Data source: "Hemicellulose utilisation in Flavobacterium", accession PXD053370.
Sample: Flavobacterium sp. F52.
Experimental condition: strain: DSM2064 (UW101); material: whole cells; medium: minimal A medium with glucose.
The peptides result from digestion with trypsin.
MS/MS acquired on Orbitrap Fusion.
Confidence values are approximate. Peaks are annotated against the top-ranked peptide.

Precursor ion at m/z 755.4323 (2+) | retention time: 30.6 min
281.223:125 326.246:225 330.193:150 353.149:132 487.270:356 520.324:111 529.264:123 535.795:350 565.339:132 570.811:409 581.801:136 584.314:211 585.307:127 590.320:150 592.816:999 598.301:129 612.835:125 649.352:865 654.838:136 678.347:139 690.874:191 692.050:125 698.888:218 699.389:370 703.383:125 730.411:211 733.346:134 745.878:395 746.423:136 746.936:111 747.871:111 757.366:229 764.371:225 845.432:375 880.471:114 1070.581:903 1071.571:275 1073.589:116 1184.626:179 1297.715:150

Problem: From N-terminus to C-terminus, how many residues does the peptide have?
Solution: It has 13 residues.

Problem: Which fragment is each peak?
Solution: 730.411 is y6 | 845.432 is y7 +D | 487.270 is y8++ +K | 1070.581 is y9 +P | 535.795 is y9++ | 1184.626 is y10 +N | 592.816 is y10++ | 1297.715 is y11 +I | 649.352 is y11++ | 698.888 is y12++ +V | 326.246 is b3 +LVI | 584.314 is y10-NH3++ | 746.423 is precursor-H2O++ | 746.936 is precursor-NH3++ | 699.389 is y12++ 13C

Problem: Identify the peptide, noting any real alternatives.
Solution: LVINPKDEEALIR (85%); else LVLNPKDEEALIR (15%)
These differ only by I and L, which have the same mass.

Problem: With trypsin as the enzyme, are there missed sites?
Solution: Cleavage did not occur after K6; the total is 1.

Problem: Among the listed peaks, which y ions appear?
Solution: y6, y7, y8, y9, y10, y11 and y12.

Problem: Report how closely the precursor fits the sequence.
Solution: m/z calculated: 755.4354. Resulting error: -4.1 ppm.